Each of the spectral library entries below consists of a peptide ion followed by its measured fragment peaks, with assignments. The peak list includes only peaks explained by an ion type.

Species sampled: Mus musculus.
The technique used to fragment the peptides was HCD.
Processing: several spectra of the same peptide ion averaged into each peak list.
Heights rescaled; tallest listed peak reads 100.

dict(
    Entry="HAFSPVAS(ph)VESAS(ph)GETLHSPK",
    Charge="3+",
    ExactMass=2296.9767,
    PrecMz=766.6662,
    mzs=np.array([181.109,209.105,244.167,331.199,338.161,390.197,425.191,425.734,439.731,443.205,468.259,469.244,504.254,504.759,548.278,639.330,682.394,710.370,779.390,868.460,878.463,937.476,1007.510,1008.509,1035.451,1095.551,1224.593]),
    intensities=np.array([30,91,37,53,29,19,22,100,36,43,21,24,20,33,25,63,26,18,56,23,31,23,23,46,16,51,36]),
    label=["a2","b2","y2","y3","b3-H2O","b8-H3PO4++","b4-H2O","y8-H2O++","b9-H3PO4++","b4","y4","y9-H3PO4++","b10-H3PO4++","y10-H3PO4++","y11-H3PO4++","b6","y6","b7","b8-H3PO4","y8","b9-H3PO4","y9-H3PO4","b10-H3PO4","y10-H3PO4","y9","y11-H3PO4","y12-H3PO4"]
)
Estimated confidence: 0.99